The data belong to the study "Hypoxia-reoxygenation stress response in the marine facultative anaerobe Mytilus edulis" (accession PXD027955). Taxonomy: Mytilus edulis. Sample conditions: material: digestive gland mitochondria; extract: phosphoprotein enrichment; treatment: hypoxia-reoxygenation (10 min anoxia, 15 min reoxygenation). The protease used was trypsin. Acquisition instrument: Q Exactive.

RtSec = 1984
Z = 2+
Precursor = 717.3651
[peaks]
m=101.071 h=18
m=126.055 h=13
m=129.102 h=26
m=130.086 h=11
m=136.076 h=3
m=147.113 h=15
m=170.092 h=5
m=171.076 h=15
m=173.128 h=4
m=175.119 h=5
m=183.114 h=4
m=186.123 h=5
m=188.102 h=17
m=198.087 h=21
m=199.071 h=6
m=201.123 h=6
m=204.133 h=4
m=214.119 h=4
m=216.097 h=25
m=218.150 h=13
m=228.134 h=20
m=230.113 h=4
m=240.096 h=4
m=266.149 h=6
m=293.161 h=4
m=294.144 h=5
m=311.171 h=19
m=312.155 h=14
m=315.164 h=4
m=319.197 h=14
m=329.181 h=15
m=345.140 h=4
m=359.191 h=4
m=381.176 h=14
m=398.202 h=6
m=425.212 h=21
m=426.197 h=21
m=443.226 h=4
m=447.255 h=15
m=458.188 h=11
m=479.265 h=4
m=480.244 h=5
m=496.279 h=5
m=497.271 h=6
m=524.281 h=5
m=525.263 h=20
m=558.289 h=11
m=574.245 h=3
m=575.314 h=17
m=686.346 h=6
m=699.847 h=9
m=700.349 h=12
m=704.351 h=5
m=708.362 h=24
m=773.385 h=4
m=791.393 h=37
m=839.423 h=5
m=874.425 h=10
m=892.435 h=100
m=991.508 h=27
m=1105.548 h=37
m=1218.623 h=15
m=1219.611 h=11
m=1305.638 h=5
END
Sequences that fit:
- QSLNVTSEQQTAK, secure, 99%
Formula: C58H100N18O24; Calculated mass: 1432.7158 Da; Matched intensity: 79%; Protein: F-actin-capping protein subunit alpha (MEDL_67279, A0A8S3VLQ5); Residues: 216-228; Order not fixed by the main ion series: Q1-S2
Peaks accounted for: y8 at 892.44 | y7 at 791.39 | y10 at 1105.55 | y9 at 991.51 | y1-H2O at 129.10 | b2 at 216.10 | parent-H2O++ at 708.36 | b2-H2O at 198.09 | b4-NH3 at 426.20 | b4-H2O at 425.21 | b5-NH3 at 525.26 | internal LN at 228.13 | b3-H2O at 311.17 | a1 at 101.07 | y5 at 575.31 | a2 at 188.10 | b3 at 329.18 | y4 at 447.26 | y11 at 1218.62 | y1 at 147.11 | y3 at 319.20 | b3-NH3 at 312.16 | y2 at 218.15 | y5-NH3 at 558.29 | y1-NH3 at 130.09 | y8-H2O at 874.43 | y2-NH3 at 201.12 | b2-NH3 at 199.07 | y6-H2O at 686.35 | b5-H2O at 524.28 | internal NV-CO at 186.12 | y6 at 704.35 | b4 at 443.23 | internal QT at 230.11 | internal SLN at 315.16 | y7-H2O at 773.39 | internal NV at 214.12 | internal SEQ at 345.14